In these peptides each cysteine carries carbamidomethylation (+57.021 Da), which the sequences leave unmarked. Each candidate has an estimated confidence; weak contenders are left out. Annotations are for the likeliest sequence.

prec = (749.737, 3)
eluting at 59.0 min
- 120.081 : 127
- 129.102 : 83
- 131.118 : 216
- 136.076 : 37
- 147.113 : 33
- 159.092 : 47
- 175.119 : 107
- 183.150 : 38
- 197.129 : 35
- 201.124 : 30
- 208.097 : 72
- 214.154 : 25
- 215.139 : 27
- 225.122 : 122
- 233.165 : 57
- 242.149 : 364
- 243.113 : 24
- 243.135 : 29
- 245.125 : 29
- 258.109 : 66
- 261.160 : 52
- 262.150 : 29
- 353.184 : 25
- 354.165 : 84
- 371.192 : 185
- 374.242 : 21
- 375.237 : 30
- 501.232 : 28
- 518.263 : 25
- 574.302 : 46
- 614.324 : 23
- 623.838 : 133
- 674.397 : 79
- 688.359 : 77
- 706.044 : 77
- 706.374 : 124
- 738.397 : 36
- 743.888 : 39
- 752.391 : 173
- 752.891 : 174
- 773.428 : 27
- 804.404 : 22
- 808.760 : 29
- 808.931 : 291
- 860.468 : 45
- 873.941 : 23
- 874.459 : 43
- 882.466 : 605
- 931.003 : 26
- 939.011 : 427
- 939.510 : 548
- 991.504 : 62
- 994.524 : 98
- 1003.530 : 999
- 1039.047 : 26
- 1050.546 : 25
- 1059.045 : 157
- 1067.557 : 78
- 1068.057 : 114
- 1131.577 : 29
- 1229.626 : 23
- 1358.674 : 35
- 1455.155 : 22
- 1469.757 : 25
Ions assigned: 175.119 is y1, 262.150 is y2, 375.237 is y3, 674.397 is y5, 860.468 is y7, 991.504 is y8, 574.302 is y9++, 623.838 is y10++, 688.359 is y11++, 752.391 is y12++, 808.931 is y13++, 882.466 is y14++, 939.011 is y15++, 1003.530 is y16++, 1067.557 is y17++, 242.149 is b2, 371.192 is b3, 245.125 is y2-NH3, 1358.674 is y11-NH3, 994.524 is y16-H2O++, 1059.045 is y17-NH3++, 225.122 is b2-NH3, 353.184 is b3-H2O, 354.165 is b3-NH3, 614.324 is b5-NH3, 214.154 is a2, 201.124 is internal LS, 215.139 is internal EL-CO, 233.165 is internal LF-CO, 243.135 is internal EL, 258.109 is internal QE, 261.160 is internal LF, 374.242 is internal LFL, 518.263 is internal QELF, 120.081 is immonium F, 159.092 is immonium W, 752.891 is y12++ isotope, 939.510 is y15++ isotope, 1068.057 is y17++ isotope
Candidate: LQELFLQEVRMGELWLSR
Reliability: very high
Modifications: none; Matched intensity: 83%; Cleavages seen: 15 of 17; Order taken from the database: G12-E13, L14-W15

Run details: The sample: run type: standard. The experiment used HCD for fragmentation. No biological sample was used; the peptides were synthesised.